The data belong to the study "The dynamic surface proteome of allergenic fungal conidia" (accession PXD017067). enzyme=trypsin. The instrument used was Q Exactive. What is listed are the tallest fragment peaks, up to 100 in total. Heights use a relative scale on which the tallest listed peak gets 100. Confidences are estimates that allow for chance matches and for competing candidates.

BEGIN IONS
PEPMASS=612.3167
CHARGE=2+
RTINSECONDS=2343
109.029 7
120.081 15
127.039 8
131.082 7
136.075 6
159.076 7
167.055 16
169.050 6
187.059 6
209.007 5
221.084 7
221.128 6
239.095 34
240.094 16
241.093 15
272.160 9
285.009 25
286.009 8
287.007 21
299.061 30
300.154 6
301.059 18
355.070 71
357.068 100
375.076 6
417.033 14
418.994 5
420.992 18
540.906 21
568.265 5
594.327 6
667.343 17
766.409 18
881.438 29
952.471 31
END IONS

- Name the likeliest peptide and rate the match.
  SAIADVVTREY
Certainty: firm, 99%

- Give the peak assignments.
  667.343 [y5+], 766.409 [y6+], 881.438 [y7+], 952.471 [y8+], 159.076 [b2+], 272.160 [b3+], 131.082 [a2+], 300.154 [IAD internal], 136.075 [immonium Y]